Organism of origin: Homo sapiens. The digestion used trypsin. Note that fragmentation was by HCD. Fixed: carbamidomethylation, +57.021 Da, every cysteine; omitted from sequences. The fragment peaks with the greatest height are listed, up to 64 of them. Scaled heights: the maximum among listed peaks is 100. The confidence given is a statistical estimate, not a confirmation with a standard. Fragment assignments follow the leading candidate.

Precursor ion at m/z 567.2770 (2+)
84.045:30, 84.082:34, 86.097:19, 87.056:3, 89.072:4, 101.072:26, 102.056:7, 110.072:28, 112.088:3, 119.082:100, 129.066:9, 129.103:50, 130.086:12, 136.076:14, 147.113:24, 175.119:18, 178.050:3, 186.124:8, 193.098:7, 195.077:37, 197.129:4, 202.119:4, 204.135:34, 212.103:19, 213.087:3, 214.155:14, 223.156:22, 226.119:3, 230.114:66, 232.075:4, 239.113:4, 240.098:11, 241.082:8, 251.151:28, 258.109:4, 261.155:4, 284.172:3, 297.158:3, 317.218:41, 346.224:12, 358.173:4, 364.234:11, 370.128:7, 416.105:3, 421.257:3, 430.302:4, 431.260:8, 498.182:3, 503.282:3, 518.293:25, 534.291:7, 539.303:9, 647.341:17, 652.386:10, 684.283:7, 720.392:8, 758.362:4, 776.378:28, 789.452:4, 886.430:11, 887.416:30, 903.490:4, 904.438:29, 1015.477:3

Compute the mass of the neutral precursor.
1132.539 Da = 2 × (m/z − 1.00728).

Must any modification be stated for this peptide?
The answer is no.

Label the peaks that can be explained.
84.045 imm E-H2O, 84.082 imm K-NH3, 86.097 imm L/I, 87.056 imm N, 101.072 imm Q, 102.056 imm E, 129.103 y1-H2O, 130.086 y1-NH3, 147.113 y1, 186.124 y2-H2O, 202.119 a2, 204.135 y2, 212.103 b2-H2O, 213.087 b2-NH3, 230.114 b2, 317.218 y3, 358.173 b3, 431.260 y4, 518.293 y5, 647.341 y6, 758.362 y7-H2O, 776.378 y7, 886.430 y8-H2O, 887.416 y8-NH3, 904.438 y8, 1015.477 y9-NH3

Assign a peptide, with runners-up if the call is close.
TQQEESNLGK [high]

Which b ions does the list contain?
b2 and b3.

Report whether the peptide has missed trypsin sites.
Zero missed sites.

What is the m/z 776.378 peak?
The peak at m/z 776.378 belongs to y7, i.e. the last 7 residues (EESNLGK), charge 1+.